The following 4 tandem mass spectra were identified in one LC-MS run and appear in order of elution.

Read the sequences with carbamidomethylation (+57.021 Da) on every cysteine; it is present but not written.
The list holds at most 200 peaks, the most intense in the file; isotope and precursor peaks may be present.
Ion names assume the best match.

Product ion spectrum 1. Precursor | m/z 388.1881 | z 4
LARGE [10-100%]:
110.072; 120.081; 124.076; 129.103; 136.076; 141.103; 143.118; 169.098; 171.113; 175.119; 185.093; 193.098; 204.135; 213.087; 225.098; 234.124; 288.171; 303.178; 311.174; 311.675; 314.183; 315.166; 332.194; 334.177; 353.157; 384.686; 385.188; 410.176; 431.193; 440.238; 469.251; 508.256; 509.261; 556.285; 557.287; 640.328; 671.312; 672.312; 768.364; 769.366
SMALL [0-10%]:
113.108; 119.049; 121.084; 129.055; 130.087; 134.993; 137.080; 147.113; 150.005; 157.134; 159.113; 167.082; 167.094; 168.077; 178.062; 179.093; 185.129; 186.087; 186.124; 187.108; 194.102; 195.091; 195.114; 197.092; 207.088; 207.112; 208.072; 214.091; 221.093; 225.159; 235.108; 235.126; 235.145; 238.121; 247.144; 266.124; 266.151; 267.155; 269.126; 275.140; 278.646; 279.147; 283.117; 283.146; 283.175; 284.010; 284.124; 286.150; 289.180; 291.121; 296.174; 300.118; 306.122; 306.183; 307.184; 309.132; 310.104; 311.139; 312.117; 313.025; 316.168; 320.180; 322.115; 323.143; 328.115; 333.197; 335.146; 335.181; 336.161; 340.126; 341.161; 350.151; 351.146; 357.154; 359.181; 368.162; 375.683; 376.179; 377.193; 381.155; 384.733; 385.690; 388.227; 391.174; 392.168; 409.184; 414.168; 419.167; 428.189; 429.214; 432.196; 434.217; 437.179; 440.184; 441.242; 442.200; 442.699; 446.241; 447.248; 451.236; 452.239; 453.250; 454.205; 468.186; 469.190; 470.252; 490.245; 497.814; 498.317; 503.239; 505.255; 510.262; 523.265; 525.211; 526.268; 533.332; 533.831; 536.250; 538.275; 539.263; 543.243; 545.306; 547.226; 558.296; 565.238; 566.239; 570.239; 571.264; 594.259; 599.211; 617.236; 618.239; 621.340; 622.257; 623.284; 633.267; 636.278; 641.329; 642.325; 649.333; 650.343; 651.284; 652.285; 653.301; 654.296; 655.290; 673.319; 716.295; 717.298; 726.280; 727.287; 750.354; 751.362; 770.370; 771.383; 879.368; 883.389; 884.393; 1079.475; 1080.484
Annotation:
m/z 147.11: y1
m/z 204.14: y2
m/z 332.19: y3
m/z 469.25: y4
m/z 556.29: y5
m/z 278.65: y5²⁺
m/z 671.31: y6
m/z 336.16: y6²⁺
m/z 768.36: y7
m/z 384.69: y7²⁺
m/z 883.39: y8
m/z 442.20: y8²⁺
m/z 171.11: b2
m/z 334.18: b3
m/z 129.10: y1-H2O
m/z 130.09: y1-NH3
m/z 186.12: y2-H2O
m/z 187.11: y2-NH3
m/z 314.18: y3-H2O
m/z 315.17: y3-NH3
m/z 538.28: y5-H2O
m/z 539.26: y5-NH3
m/z 653.30: y6-H2O
m/z 750.35: y7-H2O
m/z 375.68: y7-H2O²⁺
m/z 649.33: b6-H2O
m/z 143.12: a2
m/z 306.18: a3
m/z 185.09: int. DP-CO
m/z 186.09: int. QG
m/z 193.10: int. GY-CO
m/z 207.09: int. SH-H2O
m/z 207.11: int. FS-CO
m/z 213.09: int. DP
m/z 221.09: int. GY
m/z 225.10: int. SH
m/z 235.11: int. FS
m/z 266.12: int. HQ
m/z 283.15: int. YF-CO
m/z 300.12: int. PDS
m/z 311.14: int. YF
m/z 322.12: int. DSH-H2O
m/z 328.12: int. DPD
m/z 335.15: int. SHQ-H2O
m/z 340.13: int. DSH
m/z 353.16: int. SHQ
m/z 368.16: int. GYF
m/z 410.18: int. SHQG
m/z 437.18: int. PDSH
m/z 468.19: int. DSHQ
m/z 565.24: int. PDSHQ
m/z 622.26: int. PDSHQG
m/z 110.07: imm(H)
m/z 120.08: imm(F)
m/z 136.08: imm(Y)
m/z 121.08: imm(F) 13C
m/z 137.08: imm(Y) 13C
m/z 194.10: int. GY-CO 13C
m/z 214.09: int. DP 13C
m/z 279.15: y5²⁺ 13C
m/z 307.18: a3 13C
m/z 316.17: y3-NH3 13C
m/z 333.20: y3 13C
m/z 335.18: b3 13C
m/z 385.19: y7²⁺ 13C
m/z 385.69: y7²⁺ 13C2
m/z 442.70: y8²⁺ 13C
m/z 469.19: int. DSHQ 13C
m/z 470.25: y4 13C
m/z 557.29: y5 13C
m/z 566.24: int. PDSHQ 13C
m/z 672.31: y6 13C
m/z 673.32: y6 13C2
m/z 751.36: y7-H2O 13C
m/z 769.37: y7 13C
m/z 770.37: y7 13C2
m/z 884.39: y8 13C
Match: LGYFSVDPDSHQGK
Assignment confidence: secure, 99%

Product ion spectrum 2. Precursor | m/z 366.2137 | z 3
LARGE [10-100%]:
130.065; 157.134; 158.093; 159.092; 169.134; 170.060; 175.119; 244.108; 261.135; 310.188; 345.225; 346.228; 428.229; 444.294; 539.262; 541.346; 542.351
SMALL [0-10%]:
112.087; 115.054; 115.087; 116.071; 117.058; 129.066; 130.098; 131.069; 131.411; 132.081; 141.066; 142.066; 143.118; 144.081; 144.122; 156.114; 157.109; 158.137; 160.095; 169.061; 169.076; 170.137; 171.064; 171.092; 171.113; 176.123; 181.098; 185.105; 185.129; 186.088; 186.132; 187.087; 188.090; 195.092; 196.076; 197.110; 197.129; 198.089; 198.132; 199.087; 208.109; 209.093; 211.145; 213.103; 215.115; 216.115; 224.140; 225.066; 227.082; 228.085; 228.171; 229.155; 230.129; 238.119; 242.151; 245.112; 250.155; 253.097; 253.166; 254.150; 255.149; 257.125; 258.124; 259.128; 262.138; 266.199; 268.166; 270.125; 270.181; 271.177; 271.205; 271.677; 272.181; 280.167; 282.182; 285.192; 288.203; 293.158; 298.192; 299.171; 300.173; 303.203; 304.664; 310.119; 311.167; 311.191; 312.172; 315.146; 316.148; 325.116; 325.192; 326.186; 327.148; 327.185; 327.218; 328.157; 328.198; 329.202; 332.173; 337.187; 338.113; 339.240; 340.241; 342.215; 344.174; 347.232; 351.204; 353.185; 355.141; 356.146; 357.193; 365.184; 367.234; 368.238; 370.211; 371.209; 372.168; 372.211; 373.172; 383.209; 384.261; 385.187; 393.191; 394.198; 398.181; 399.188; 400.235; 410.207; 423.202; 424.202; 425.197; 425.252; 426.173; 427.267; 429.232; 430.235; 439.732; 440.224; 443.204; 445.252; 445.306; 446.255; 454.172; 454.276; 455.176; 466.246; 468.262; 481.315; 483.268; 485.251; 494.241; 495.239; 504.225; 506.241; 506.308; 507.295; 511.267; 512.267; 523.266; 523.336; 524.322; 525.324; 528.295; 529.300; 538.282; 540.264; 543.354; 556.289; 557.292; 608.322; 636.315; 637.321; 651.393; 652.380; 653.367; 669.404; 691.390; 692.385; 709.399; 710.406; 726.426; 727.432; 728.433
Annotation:
m/z 175.12: y1
m/z 288.20: y2
m/z 345.23: y3
m/z 444.29: y4
m/z 541.35: y5
m/z 271.18: y5²⁺
m/z 669.40: y6
m/z 726.43: y7
m/z 185.13: b2
m/z 371.21: b3
m/z 428.23: b4
m/z 556.29: b5
m/z 157.11: y1-H2O
m/z 158.09: y1-NH3
m/z 328.20: y3-NH3
m/z 427.27: y4-NH3
m/z 524.32: y5-NH3
m/z 652.38: y6-NH3
m/z 709.40: y7-NH3
m/z 538.28: b5-H2O
m/z 539.26: b5-NH3
m/z 636.32: b6-NH3
m/z 157.13: a2
m/z 400.24: a4
m/z 528.30: a5
m/z 143.12: int. GL-CO
m/z 169.13: int. PV-CO
m/z 171.11: int. GL
m/z 186.09: int. GQ
m/z 197.13: int. PV
m/z 216.12: int. WG-CO
m/z 230.13: int. AW-CO
m/z 244.11: int. WG
m/z 254.15: int. PVG
m/z 258.12: int. AW
m/z 270.18: int. VGL
m/z 315.15: int. AWG
m/z 367.23: int. PVGL
m/z 372.17: int. WGQ
m/z 443.20: int. AWGQ
m/z 112.09: imm(R-NH3)
m/z 159.09: imm(W)
m/z 144.12: int. GL-CO 13C
m/z 158.14: a2 13C
m/z 160.10: imm(W) 13C
m/z 170.14: int. PV-CO 13C
m/z 176.12: y1 13C
m/z 186.13: b2 13C
m/z 198.13: int. PV 13C
m/z 245.11: int. WG 13C
m/z 259.13: int. AW 13C
m/z 271.68: y5²⁺ 13C
m/z 272.18: y5²⁺ 13C2
m/z 316.15: int. AWG 13C
m/z 329.20: y3-NH3 13C
m/z 346.23: y3 13C
m/z 347.23: y3 13C2
m/z 368.24: int. PVGL 13C
m/z 372.21: b3 13C
m/z 373.17: int. WGQ 13C
m/z 429.23: b4 13C
m/z 430.24: b4 13C2
m/z 525.32: y5-NH3 13C
m/z 529.30: a5 13C
m/z 540.26: b5-NH3 13C
m/z 542.35: y5 13C
m/z 543.35: y5 13C2
m/z 557.29: b5 13C
m/z 637.32: b6-NH3 13C
m/z 710.41: y7-NH3 13C
m/z 727.43: y7 13C
m/z 728.43: y7 13C2
Match: LAWGQPVGLR
Assignment confidence: secure, 99%

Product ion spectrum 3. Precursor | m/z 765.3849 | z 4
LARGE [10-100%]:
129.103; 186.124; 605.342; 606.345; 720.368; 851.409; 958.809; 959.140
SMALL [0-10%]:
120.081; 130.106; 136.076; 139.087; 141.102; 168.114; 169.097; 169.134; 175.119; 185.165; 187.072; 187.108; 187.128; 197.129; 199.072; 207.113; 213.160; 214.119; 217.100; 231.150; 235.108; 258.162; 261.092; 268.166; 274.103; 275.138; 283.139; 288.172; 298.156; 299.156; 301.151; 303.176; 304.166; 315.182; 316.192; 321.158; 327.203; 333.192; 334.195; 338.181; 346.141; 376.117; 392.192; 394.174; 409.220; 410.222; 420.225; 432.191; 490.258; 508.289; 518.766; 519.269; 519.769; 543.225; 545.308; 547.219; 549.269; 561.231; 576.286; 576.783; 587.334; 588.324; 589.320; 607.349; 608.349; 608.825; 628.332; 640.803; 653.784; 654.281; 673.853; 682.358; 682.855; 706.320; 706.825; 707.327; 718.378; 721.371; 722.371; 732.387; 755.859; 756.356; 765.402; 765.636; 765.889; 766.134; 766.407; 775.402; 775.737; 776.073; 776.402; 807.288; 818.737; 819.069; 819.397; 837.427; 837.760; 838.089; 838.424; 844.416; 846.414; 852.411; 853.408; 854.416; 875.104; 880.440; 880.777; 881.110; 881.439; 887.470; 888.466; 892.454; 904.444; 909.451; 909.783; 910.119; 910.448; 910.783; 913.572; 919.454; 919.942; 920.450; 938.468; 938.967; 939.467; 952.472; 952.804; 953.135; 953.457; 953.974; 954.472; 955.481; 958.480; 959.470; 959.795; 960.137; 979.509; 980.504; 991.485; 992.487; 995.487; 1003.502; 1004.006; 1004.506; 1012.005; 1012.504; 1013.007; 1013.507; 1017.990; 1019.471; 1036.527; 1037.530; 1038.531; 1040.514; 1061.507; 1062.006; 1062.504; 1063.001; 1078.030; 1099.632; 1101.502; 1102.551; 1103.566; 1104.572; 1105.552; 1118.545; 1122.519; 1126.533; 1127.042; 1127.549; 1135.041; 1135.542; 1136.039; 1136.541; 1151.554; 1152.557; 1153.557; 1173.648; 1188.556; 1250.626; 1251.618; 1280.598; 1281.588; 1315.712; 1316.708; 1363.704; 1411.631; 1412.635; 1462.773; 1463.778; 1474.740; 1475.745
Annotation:
m/z 175.12: y1
m/z 338.18: y2
m/z 409.22: y3
m/z 508.29: y4
m/z 605.34: y5
m/z 303.18: y5²⁺
m/z 720.37: y6
m/z 851.41: y7
m/z 979.51: y8
m/z 490.26: y8²⁺
m/z 1036.53: y9
m/z 518.77: y9²⁺
m/z 1151.55: y10
m/z 576.29: y10²⁺
m/z 1280.60: y11
m/z 640.80: y11²⁺
m/z 1411.63: y12
m/z 706.32: y12²⁺
m/z 755.86: y13²⁺
m/z 775.40: y20³⁺
m/z 837.43: y22³⁺
m/z 880.44: y23³⁺
m/z 909.45: y24³⁺
m/z 958.48: y25³⁺
m/z 186.12: b2
m/z 333.19: b3
m/z 420.23: b4
m/z 549.27: b5
m/z 275.14: b5²⁺
m/z 718.38: b13²⁺
m/z 1012.01: b18²⁺
m/z 1040.51: b19²⁺
m/z 818.74: b22³⁺
m/z 321.16: y2-NH3
m/z 392.19: y3-NH3
m/z 168.11: b2-H2O
m/z 169.10: b2-NH3
m/z 315.18: b3-H2O
m/z 169.13: int. PV-CO
m/z 185.17: int. LV-CO
m/z 187.07: int. EG
m/z 197.13: int. PV
m/z 207.11: int. FS-CO
m/z 213.16: int. LV
m/z 235.11: int. FS
m/z 261.09: int. ME
m/z 268.17: int. PVA
m/z 274.10: int. SEG
m/z 301.15: int. DGK
m/z 376.12: int. MED
m/z 432.19: int. DGKM
m/z 120.08: imm(F)
m/z 136.08: imm(Y)
m/z 187.13: b2 13C
m/z 334.20: b3 13C
m/z 410.22: y3 13C
m/z 519.27: y9²⁺ 13C
m/z 519.77: y9²⁺ 13C2
m/z 576.78: y10²⁺ 13C
m/z 606.35: y5 13C
m/z 607.35: y5 13C2
m/z 608.35: y5 13C3
m/z 706.83: y12²⁺ 13C
m/z 707.33: y12²⁺ 13C2
m/z 721.37: y6 13C
m/z 722.37: y6 13C2
m/z 756.36: y13²⁺ 13C
m/z 775.74: y20³⁺ 13C
m/z 776.07: y20³⁺ 13C2
m/z 776.40: y20³⁺ 13C3
m/z 819.07: b22³⁺ 13C
m/z 819.40: b22³⁺ 13C2
m/z 837.76: y22³⁺ 13C
m/z 838.09: y22³⁺ 13C2
m/z 838.42: y22³⁺ 13C3
m/z 852.41: y7 13C
m/z 853.41: y7 13C2
m/z 854.42: y7 13C3
m/z 880.78: y23³⁺ 13C
m/z 881.11: y23³⁺ 13C2
m/z 881.44: y23³⁺ 13C3
m/z 909.78: y24³⁺ 13C
m/z 910.12: y24³⁺ 13C2
m/z 910.45: y24³⁺ 13C3
m/z 958.81: y25³⁺ 13C
m/z 959.14: y25³⁺ 13C2
m/z 959.47: y25³⁺ 13C3
m/z 980.50: y8 13C
m/z 1012.50: b18²⁺ 13C
m/z 1013.01: b18²⁺ 13C2
m/z 1013.51: b18²⁺ 13C3
m/z 1037.53: y9 13C
m/z 1038.53: y9 13C2
m/z 1152.56: y10 13C
m/z 1153.56: y10 13C2
m/z 1412.64: y12 13C
Match: GKFSEGEATLRMKLVMEDGKMDPVAYR
Assignment confidence: secure, 99%

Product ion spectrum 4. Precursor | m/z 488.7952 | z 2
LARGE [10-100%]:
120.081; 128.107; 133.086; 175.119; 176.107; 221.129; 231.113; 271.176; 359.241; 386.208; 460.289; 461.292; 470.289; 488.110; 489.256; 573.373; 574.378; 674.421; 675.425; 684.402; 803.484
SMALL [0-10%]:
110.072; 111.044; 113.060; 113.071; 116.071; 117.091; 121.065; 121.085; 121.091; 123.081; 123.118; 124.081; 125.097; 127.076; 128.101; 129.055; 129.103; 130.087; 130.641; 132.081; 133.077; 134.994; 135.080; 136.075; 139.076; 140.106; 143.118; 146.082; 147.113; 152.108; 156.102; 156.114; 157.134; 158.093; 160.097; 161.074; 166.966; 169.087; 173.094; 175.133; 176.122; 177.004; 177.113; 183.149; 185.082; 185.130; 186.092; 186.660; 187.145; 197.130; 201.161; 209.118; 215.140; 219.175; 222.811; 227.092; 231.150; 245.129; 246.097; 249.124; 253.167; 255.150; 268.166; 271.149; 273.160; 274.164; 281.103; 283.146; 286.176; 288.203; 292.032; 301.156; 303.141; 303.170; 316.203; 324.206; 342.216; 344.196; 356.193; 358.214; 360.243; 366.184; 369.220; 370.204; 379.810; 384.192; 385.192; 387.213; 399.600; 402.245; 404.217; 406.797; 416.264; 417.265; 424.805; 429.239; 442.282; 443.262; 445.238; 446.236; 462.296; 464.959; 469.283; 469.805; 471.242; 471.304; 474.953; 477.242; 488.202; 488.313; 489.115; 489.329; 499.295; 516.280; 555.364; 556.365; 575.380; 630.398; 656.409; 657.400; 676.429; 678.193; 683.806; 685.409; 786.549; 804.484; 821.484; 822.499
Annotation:
m/z 175.12: y1
m/z 288.20: y2
m/z 359.24: y3
m/z 460.29: y4
m/z 573.37: y5
m/z 674.42: y6
m/z 821.48: y7
m/z 156.10: b1
m/z 303.17: b2
m/z 404.22: b3
m/z 158.09: y1-NH3
m/z 271.18: y2-NH3
m/z 342.22: y3-NH3
m/z 442.28: y4-H2O
m/z 443.26: y4-NH3
m/z 555.36: y5-H2O
m/z 656.41: y6-H2O
m/z 657.40: y6-NH3
m/z 803.48: y7-H2O
m/z 402.25: y7-H2O²⁺
m/z 386.21: b3-H2O
m/z 499.30: b4-H2O
m/z 128.11: a1
m/z 157.13: int. AL-CO
m/z 185.13: int. AL
m/z 187.15: int. TL-CO
m/z 197.13: int. TL-H2O
m/z 215.14: int. TL
m/z 221.13: int. FT-CO
m/z 231.11: int. FT-H2O
m/z 249.12: int. FT
m/z 268.17: int. LTA-H2O
m/z 286.18: int. LTA
m/z 120.08: imm(F)
m/z 121.09: imm(F) 13C
m/z 176.12: y1 13C
m/z 360.24: y3 13C
m/z 387.21: b3-H2O 13C
m/z 461.29: y4 13C
m/z 462.30: y4 13C2
m/z 556.37: y5-H2O 13C
m/z 574.38: y5 13C
m/z 575.38: y5 13C2
m/z 675.43: y6 13C
m/z 676.43: y6 13C2
m/z 804.48: y7-H2O 13C
Match: (ac)-LFTLTALR
Assignment confidence: secure, 99%

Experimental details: Organism of origin: Homo sapiens. enzyme=trypsin. For these spectra the fragmentation method was HCD.